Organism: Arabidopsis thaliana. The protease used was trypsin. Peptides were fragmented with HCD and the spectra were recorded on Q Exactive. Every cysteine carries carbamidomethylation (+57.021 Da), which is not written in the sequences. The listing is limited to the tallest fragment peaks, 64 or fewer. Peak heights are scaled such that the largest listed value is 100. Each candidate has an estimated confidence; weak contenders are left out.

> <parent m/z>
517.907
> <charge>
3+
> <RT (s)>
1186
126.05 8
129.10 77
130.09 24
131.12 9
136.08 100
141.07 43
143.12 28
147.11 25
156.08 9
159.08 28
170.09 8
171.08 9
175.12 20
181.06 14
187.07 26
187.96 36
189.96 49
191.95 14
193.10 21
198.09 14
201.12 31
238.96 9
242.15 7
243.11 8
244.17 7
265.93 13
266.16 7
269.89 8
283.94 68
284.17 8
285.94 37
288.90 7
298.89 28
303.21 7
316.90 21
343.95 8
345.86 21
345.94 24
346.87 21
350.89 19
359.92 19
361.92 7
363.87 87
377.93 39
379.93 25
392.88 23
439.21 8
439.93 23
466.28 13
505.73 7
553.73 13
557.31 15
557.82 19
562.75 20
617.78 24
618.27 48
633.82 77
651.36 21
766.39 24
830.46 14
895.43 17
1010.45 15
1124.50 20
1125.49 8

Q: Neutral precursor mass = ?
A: First m/z − 1.00728, then × 3: 1550.699 Da.

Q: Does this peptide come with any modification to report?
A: Negative.

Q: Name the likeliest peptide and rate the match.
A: ADLQNDEDNAYRK
Estimated confidence: 99%

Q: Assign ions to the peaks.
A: Y immonium 136.08 | y1-H2O 129.10 | y10-NH3 2+ 618.27 | a2 159.08 | b2 187.07 | y1 147.11 | y1-NH3 130.09 | y6 766.39 | y10-H2O 2+ 617.78 | y5 651.36 | y9 2+ 562.75 | y9 1124.50 | y7 895.43 | y8 1010.45 | y3 466.28 | y7-H2O 2+ 439.21 | y8 2+ 505.73 | y2 303.21

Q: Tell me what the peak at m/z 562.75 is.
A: Ion: y9 2+. m/z: 562.75. Corresponds to the last 9 residues (NDEDNAYRK), charge 2+.

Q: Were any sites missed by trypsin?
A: 1 missed: after R12.

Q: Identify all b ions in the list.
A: b2.

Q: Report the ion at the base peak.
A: That's Y immonium at m/z 136.08, in other words the immonium ion of tyrosine.